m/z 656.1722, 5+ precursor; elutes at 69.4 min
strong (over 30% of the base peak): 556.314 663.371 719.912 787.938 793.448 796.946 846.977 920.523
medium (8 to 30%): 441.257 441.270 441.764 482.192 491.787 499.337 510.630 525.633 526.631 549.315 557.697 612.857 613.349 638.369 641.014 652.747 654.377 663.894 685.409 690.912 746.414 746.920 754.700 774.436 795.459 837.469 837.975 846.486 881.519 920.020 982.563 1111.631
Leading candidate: [+57.0215]-VFTVDHKLLPVGQTVFITIETPDGIPVKR
Confidence: outside chance
Close rivals: VFTVDH[+57.0215]KLLPVGQTVFITIETPDGIPVKR [outside chance]
Precursor neutral mass: 3275.825 Da
Ions assigned for the first candidate:
y8++: 441.270
y9++: 491.787
y4: 499.337
y10++: 556.314
y11++: 612.857
y12-H2O++: 654.377
y12++: 663.371
y13++: 719.912
b13++: 746.414
b13++ isotope: 746.920
b14-H2O++: 787.938
y14++: 793.448
b14++: 796.946
b15-H2O++: 837.469
b15-NH3++: 837.975
b15++: 846.486
y8: 881.519
b16++: 920.020
y9: 982.563
y10: 1111.631

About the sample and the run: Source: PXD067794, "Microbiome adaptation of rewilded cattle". The sample was sourced from Bos taurus. Experimental condition: material: feces; setting: rewilded free-ranging herd, forest and coastal foraging; extract: microbial cell protein, in-gel tryptic digest. The proteins underwent trypsin digestion. Measured on timsTOF Pro.